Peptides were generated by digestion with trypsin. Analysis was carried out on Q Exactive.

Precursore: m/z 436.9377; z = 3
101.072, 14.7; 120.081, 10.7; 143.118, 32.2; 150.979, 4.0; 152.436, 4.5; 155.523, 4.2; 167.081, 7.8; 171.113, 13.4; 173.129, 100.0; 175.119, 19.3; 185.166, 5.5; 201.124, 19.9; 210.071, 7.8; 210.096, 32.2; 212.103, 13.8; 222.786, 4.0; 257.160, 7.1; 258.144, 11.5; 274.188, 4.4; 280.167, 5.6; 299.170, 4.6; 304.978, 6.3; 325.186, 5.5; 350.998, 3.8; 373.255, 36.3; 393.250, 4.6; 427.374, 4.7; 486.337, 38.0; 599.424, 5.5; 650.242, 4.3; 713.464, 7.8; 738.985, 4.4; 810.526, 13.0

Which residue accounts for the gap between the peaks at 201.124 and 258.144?
The gap amounts to 57.020; the matching residue is glycine (G) at residue mass 57.021.

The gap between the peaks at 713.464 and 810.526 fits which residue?
Peak-to-peak difference 97.062; matches proline (P), residue mass 97.053.

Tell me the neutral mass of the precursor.
With 1.00728 as the proton mass, (m/z − 1.00728) × 3 = 1307.791 Da.

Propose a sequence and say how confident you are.
- SLGIQPNIIVVR | 0.99

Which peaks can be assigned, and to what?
[(175.119, "y1+"), (274.188, "y2+"), (373.255, "y3+"), (486.337, "y4+"), (599.424, "y5+"), (713.464, "y6+"), (810.526, "y7+"), (201.124, "b2+"), (258.144, "b3+"), (257.160, "y2-NH3+"), (173.129, "a2+"), (143.118, "internal-LG-CO"), (171.113, "internal-LG"), (212.103, "internal-PN"), (299.170, "internal-GIQ"), (325.186, "internal-PNI"), (101.072, "immonium Q")]

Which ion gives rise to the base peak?
The peak at m/z 173.129 belongs to a2+, i.e. the first 2 residues (SL), charge 1+, minus CO.

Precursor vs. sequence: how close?
-1.0 ppm, based on a calculated m/z of 436.9381.

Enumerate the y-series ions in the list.
y1, y2, y3, y4, y5, y6 and y7.

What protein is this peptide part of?
CTP synthase (pyrG, P13242), residues 201 to 212.